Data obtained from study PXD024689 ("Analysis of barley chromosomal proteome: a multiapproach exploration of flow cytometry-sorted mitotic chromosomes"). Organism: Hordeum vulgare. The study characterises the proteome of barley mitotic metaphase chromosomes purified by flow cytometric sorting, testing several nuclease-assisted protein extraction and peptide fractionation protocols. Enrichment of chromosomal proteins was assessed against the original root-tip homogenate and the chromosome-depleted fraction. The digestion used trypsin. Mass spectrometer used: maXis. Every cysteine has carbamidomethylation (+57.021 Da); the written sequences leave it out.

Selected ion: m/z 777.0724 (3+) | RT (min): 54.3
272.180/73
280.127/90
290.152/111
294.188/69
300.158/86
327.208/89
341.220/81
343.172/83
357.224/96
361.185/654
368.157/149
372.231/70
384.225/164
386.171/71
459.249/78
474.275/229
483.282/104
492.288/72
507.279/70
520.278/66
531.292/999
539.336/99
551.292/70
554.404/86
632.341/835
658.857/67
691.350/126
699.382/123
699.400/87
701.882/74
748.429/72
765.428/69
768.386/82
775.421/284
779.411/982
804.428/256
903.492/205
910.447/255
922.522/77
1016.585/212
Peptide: KDLYGNIVLSGGTTMFTGIADR [99%]
Molecular formula: C102H165N27O33S | Monoisotopic mass: 2328.1784 Da | Matched intensity: 71% | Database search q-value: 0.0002 | Measured neutral mass: 2328.195 Da | Order not fixed by the main ion series: K1-Y4, G5-N6, S10-T14, D21-R22
Annotated peaks: 290.152 y2+ | 300.158 internal IAD | 343.172 y3-H2O+ | 361.185 y3+ | 384.225 internal GNIV | 474.275 y4+ | 492.288 a4+ | 520.278 b4+ | 531.292 y5+ | 632.341 y6+ | 691.350 b6+ | 701.882 b14-NH3++ | 779.411 y7+ | 804.428 b7+ | 903.492 b8+ | 910.447 y8+ | 1016.585 b9+